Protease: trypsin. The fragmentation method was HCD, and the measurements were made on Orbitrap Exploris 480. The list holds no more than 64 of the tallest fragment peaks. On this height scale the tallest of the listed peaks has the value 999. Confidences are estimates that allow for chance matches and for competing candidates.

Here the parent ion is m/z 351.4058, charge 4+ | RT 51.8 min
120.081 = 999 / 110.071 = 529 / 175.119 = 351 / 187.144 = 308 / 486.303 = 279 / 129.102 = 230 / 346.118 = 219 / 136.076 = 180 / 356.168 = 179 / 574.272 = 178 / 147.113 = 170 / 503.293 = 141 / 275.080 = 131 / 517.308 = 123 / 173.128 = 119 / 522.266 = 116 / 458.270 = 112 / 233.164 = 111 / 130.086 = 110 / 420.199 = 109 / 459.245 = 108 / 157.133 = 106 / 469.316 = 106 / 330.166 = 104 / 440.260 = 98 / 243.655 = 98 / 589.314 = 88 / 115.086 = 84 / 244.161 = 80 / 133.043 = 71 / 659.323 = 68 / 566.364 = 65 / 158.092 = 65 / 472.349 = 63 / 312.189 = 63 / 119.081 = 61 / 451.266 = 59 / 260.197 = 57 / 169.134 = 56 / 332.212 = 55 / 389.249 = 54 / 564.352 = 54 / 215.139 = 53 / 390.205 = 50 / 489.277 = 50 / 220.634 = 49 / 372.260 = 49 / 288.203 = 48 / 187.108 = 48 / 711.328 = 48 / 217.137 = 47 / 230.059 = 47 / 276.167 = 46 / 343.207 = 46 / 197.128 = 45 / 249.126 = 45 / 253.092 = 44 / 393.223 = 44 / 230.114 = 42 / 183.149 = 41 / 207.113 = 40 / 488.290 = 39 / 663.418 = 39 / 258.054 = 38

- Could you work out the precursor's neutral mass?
  Using (m/z − 1.00728) × 4, the mass is 1401.594 Da.

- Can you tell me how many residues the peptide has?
  12 residues in total.

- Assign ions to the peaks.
  175.119: y1 | 459.245: y3 | 574.272: y4 | 711.328: y5 | 356.168: y5^2 | 420.199: y7^2 | 275.080: b2 | 346.118: b3 | 158.092: y1-NH3 | 258.054: b2-NH3 | 133.043: a1 | 253.092: int(HD) | 110.071: immonium H | 120.081: immonium F

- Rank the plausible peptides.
  C(cam)NAAFGAHDFHR
Conf.: confident, 99%
Other possibilities: n/a

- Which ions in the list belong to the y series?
  y1, y3, y4, y5 and y7.

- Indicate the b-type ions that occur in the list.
  b2 and b3.